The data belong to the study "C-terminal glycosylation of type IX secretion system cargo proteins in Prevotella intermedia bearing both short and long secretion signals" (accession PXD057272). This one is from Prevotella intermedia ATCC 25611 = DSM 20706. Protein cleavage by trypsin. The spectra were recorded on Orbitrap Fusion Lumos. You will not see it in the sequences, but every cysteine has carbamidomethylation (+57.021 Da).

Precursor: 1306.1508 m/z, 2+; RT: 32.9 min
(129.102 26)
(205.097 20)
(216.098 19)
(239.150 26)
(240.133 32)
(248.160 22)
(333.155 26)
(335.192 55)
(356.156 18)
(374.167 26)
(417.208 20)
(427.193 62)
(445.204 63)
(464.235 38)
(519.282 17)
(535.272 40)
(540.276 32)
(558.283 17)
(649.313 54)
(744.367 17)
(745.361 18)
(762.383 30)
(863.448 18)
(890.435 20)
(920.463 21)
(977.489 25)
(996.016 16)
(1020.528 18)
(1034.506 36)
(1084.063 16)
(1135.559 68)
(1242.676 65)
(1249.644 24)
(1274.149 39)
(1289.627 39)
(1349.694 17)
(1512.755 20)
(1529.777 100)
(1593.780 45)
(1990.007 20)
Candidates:
1. GTNTAIGFQKPM[Oxidation]TITGGGTLNAESTK | 0.99
Mods: oxidation on M12 | Chemical formula: C110H183N31O40S | Share of listed intensity explained: 77% | Bond coverage: 17 of 25 | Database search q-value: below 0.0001 | Protein match: Peptidase (D2S45_08775, A0A425VMX0) | Protein positions: 304-329 | Species: Prevotella intermedia
Ion assignments:
(129.102 26) [y1-H2O+]
(205.097 20) [int GF]
(216.098 19) [int TN]
(239.150 26) [?]
(240.133 32) [?]
(248.160 22) [y2+]
(333.155 26) [int GFQ]
(335.192 55) [y3+]
(356.156 18) [b4-H2O+]
(374.167 26) [b4+]
(417.208 20) [a5+]
(427.193 62) [b5-H2O+]
(445.204 63) [b5+]
(464.235 38) [y4+]
(519.282 17) [?]
(535.272 40) [y5+]
(540.276 32) [b6-H2O+]
(558.283 17) [b6+]
(649.313 54) [y6+]
(744.367 17) [b8-H2O+]
(745.361 18) [?]
(762.383 30) [b8+]
(863.448 18) [y8+]
(890.435 20) [b9+]
(920.463 21) [y9+]
(977.489 25) [y10+]
(996.016 16) [?]
(1020.528 18) [?]
(1034.506 36) [y11+]
(1084.063 16) [y21++]
(1135.559 68) [y12+]
(1242.676 65) [?]
(1249.644 24) [?]
(1274.149 39) [precursor-CH4SO++]
(1289.627 39) [?]
(1349.694 17) [y14+]
(1512.755 20) [?]
(1529.777 100) [y16-CH4SO+]
(1593.780 45) [y16+]
(1990.007 20) [?]